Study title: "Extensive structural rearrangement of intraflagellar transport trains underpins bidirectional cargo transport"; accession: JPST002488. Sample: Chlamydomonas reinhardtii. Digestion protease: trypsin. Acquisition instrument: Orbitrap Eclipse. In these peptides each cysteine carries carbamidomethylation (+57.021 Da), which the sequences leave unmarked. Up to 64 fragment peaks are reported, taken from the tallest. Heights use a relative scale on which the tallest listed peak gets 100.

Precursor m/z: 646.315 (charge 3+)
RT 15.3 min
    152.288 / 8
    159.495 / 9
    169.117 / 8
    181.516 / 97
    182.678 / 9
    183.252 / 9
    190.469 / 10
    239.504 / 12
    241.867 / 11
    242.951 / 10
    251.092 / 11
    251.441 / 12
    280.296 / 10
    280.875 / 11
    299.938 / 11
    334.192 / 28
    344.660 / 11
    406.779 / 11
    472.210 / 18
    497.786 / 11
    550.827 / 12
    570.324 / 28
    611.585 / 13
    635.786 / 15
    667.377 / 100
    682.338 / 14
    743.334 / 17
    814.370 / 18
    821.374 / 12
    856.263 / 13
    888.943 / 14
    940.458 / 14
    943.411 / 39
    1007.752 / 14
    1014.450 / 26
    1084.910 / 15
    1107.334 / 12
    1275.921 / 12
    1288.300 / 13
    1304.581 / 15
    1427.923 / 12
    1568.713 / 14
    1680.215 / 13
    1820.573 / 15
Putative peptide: RAQEEEAEAQQPPAAPSK (0.90)
Modifications: none
Formula: C80H129N25O31
Bond coverage: 6 of 17
Order taken from the database: R1-E6, P13-K18
Interpreted peaks:
ion	m/z
y(6)	570.324
y(7)	667.377
y(7)^2	334.192
b(6)	743.334
b(7)	814.370
b(8)	943.411
b(8)^2	472.210
b(9)	1014.450
b(11)^2	635.786